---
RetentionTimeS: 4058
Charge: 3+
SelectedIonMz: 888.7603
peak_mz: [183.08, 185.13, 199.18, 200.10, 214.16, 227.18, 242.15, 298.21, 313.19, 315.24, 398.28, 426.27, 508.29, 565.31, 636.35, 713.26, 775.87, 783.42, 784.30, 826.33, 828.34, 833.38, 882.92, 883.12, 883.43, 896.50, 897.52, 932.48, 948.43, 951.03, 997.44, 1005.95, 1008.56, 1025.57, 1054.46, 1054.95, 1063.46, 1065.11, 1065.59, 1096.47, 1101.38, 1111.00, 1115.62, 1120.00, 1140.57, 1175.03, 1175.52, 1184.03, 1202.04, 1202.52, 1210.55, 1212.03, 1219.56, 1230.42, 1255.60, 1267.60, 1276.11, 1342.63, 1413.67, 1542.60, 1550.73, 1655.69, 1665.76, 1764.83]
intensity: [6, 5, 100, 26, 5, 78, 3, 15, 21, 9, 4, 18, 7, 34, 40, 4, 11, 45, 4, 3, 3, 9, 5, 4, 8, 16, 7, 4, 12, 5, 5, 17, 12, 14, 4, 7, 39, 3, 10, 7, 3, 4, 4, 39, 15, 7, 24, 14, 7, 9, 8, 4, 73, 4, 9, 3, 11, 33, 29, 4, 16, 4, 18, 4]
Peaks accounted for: 508.29 -> y4; 565.31 -> y5; 636.35 -> y6; 783.42 -> y7; 896.50 -> y8; 1140.57 -> y10; 1255.60 -> y11; 1342.63 -> y12; 1413.67 -> y13; 1550.73 -> y14; 775.87 -> y14^2; 1665.76 -> y15; 833.38 -> y15^2; 1764.83 -> y16; 882.92 -> y16^2; 948.43 -> y17^2; 1005.95 -> y18^2; 1063.46 -> y19^2; 1120.00 -> y20^2; 1184.03 -> y21^2; 1219.56 -> y22^2; 227.18 -> b2; 298.21 -> b3; 426.27 -> b4; 997.44 -> y18-17^2; 1054.46 -> y19-18^2; 1054.95 -> y19-17^2; 1111.00 -> y20-18^2; 1175.03 -> y21-18^2; 1175.52 -> y21-17^2; 1210.55 -> y22-18^2; 199.18 -> a2; 398.28 -> a4; 185.13 -> internal LA; 200.10 -> internal AQ; 214.16 -> internal QI-28; 242.15 -> internal QI; 313.19 -> internal LAQ; 883.43 -> y16^2+i
Plausible peptides: {"ILAQIDDMVDHASDDELFAGGYLR": "99%"}
Mods: none | Backbone bonds with an ion: 18 of 23 | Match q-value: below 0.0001 | Source protein: YfcL family protein (GPY51_20325, A0A6L9JTX0) | Protein positions: 9-32 | Organism: Photorhabdus laumondii | Observed mass: 2663.259 Da

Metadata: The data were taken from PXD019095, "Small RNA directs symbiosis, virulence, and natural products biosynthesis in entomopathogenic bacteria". In terms of species, the sample is from Photorhabdus laumondii. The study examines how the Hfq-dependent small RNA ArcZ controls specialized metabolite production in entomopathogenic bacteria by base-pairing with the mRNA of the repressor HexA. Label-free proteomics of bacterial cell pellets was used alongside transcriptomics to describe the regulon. The proteins had been digested by trypsin. Mass spectrometer used: Q Exactive.